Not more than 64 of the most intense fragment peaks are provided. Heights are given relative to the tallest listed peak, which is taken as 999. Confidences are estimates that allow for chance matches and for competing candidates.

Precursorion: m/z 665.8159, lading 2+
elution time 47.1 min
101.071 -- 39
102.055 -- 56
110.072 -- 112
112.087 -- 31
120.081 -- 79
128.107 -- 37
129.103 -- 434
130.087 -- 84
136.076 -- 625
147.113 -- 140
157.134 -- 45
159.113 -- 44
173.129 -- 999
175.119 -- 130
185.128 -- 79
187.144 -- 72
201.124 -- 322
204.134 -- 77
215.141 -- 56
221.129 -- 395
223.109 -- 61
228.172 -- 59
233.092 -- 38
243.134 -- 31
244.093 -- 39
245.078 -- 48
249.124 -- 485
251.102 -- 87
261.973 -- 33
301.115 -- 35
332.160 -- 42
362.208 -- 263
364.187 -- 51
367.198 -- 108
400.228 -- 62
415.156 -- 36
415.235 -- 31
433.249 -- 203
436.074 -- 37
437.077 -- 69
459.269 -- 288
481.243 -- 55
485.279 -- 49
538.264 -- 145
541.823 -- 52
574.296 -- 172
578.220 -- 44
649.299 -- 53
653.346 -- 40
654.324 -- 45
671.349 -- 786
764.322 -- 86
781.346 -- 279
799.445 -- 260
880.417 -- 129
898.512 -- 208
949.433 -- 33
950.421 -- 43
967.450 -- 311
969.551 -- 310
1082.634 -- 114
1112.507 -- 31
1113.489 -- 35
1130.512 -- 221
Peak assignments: E immonium at 102.055, y_1-H2O at 129.103, y_1-NH3 at 130.087, Y immonium at 136.076, y_1 at 147.113, a_2 at 173.129, b_2 at 201.124, y_2 at 204.134, YS-CO internal at 223.109, YS-H2O internal at 233.092, NE internal at 244.093, YS internal at 251.102, NEG internal at 301.115, b_3 at 364.187, y_3 at 367.198, NEGN internal at 415.156, y_4 at 481.243, y_5 at 538.264, y_6-H2O at 649.299, y_7-NH3 at 764.322, y_7 at 781.346, y_8 at 880.417, y_9-H2O at 949.433, y_9-NH3 at 950.421, y_9 at 967.450, y_10-H2O at 1112.507, y_10-NH3 at 1113.489, y_10 at 1130.512
Peptide: SIYSVNEGNYGK (0.99)
Modifications: none; Elemental formula: C58H87N15O21; Precursor mass error: -2.1 ppm; Explained intensity: 49%; Cleavages seen: 9 of 11; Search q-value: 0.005

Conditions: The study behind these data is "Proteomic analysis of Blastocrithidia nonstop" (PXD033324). Proteomic analysis of the trypanosomatid Blastocrithidia nonstop (strain p57), which uses an unusual genetic code, was carried out to confirm that in-frame stop codons are translated. there are no comparison groups. Cleavage enzyme: trypsin. The fragmentation method was HCD, and the measurements were made on LTQ Orbitrap Elite.